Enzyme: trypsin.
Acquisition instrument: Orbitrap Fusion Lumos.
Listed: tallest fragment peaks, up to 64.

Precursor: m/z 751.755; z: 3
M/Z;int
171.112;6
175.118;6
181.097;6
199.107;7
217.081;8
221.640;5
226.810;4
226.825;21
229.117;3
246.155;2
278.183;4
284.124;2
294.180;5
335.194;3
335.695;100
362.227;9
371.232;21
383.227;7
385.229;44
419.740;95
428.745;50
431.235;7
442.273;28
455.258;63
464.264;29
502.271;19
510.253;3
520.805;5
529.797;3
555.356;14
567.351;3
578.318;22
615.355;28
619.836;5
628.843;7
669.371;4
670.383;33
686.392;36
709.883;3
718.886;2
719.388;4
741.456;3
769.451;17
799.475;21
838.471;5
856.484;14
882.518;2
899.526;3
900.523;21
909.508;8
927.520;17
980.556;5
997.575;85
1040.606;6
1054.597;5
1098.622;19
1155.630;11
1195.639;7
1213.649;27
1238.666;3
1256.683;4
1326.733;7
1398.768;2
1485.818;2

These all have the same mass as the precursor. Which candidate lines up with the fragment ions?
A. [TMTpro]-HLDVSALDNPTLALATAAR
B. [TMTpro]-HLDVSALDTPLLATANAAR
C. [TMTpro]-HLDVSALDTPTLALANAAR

Answer: C
Match counts for b and y ions: 21 for A, 27 for B and 30 for C.

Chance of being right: 99%
Annotation: 335.70 (b3++), 419.74 (b5-H2O++), 997.58 (y10), 455.26 (b6-H2O++), 428.75 (b5++), 385.23 (b4++), 686.39 (y7), 670.38 (b3), 464.26 (b6++), 442.27 (b1), 615.36 (y6), 1213.65 (y12), 578.32 (b8++), 900.52 (y9), 799.48 (y8), 502.27 (y5), 1098.62 (y11), 927.52 (b6), 769.45 (b4), 555.36 (b2), 856.48 (b5), 1155.63 (b8), 909.51 (b6-H2O), 217.08 (int DT), 1195.64 (y12-H2O), 431.24 (y4), 199.11 (int TP), 1326.73 (y13), 383.23 (int PTLA), 628.84 (b9++), 171.11 (int TP-CO), 181.10 (int TP-H2O), 175.12 (y1), 1040.61 (b7), 838.47 (b5-H2O), 619.84 (b9-H2O++), 980.56 (y10-NH3), 520.81 (b7++), 221.64 (b1++), 278.18 (b2++), 669.37 (y7-NH3), 1256.68 (b9), 719.39 (b11-H2O++ isotope), 741.46 (a4), 899.53 (a6), 229.12 (int LD), 1238.67 (b9-H2O), 567.35 (int PTLALA), 718.89 (b11-H2O++), 246.16 (y2), 882.52 (y9-H2O)